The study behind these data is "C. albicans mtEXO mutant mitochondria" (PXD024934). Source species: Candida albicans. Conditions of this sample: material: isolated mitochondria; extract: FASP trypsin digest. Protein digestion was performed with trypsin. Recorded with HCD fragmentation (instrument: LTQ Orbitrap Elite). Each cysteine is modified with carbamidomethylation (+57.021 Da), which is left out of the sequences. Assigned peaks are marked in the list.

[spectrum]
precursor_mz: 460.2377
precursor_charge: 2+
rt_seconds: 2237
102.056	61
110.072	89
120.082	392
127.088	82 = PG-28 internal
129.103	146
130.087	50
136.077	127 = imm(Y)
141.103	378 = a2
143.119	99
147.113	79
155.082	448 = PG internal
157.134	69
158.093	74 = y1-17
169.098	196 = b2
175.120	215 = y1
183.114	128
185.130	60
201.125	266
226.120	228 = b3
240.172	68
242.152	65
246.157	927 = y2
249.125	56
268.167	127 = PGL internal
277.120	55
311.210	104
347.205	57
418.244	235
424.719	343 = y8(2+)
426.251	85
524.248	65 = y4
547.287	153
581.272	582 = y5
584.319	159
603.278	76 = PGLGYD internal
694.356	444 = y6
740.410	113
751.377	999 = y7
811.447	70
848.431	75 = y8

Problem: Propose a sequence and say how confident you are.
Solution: APGLGYDAR, 99%

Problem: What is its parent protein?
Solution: Mitochondrial transcription factor 1 (CAALFM_C202120WA, Q5ALP7), residues 228 to 236.

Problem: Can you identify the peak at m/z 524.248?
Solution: The annotation at m/z 524.248 is y4, which stands for the last 4 residues (YDAR), charge 1+.

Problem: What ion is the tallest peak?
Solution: The ion y7 gives the peak at m/z 751.377; it corresponds to the last 7 residues (GLGYDAR), charge 1+.